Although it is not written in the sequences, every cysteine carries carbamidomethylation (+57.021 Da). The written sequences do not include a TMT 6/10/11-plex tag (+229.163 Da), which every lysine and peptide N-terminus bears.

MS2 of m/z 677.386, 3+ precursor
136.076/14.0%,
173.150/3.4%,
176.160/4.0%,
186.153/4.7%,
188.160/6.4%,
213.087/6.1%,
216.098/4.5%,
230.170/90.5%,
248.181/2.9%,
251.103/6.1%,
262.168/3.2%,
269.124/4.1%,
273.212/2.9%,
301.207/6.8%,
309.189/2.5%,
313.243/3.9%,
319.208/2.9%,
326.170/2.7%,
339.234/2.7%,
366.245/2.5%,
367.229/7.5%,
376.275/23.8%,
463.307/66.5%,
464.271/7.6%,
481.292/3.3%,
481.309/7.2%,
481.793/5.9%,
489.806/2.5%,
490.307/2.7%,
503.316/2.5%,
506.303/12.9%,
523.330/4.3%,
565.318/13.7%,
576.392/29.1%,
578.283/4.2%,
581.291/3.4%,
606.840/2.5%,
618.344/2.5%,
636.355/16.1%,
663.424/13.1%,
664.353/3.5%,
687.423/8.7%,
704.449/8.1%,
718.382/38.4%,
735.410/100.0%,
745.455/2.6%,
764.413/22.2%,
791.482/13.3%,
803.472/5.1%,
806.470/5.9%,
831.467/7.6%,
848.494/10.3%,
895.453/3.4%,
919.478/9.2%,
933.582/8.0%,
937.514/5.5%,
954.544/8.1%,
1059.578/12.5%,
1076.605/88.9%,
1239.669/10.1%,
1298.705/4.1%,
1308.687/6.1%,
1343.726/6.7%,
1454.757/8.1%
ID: HRPDLLDYSQLSK
Match confidence: secure
Elemental formula: C85[13C]8H150N22[15N]2O26
Cleavages seen: 11 of 12
Fragment ions: 136.076 is imm(Y); 213.087 is int(PD); 216.098 is int(SQ); 230.170 is intact tag; 251.103 is int(YS); 262.168 is b2 2+; 326.170 is int(PDL); 339.234 is a1; 367.229 is b1; 376.275 is y1; 463.307 is y2; 481.292 is b6 2+; 506.303 is b2-NH3; 523.330 is b2; 576.392 is y3; 687.423 is y4-NH3; 704.449 is y4; 718.382 is b4-NH3; 735.410 is b4; 791.482 is y5; 831.467 is b5-NH3; 848.494 is b5; 937.514 is y6-NH3; 954.544 is y6; 1059.578 is b7-NH3; 1076.605 is b7; 1239.669 is b8; 1308.687 is b9-H2O; 1454.757 is b10

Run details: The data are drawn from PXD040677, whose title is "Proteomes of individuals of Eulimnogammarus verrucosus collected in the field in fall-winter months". Sample details: organism: Eulimnogammarus verrucosus; material: whole body; setting: lake littoral, field collected. Digest: trypsin. The spectra were recorded on Q Exactive HF. Fragment peaks have been charge-reduced to 1+ wherever their charge could be determined.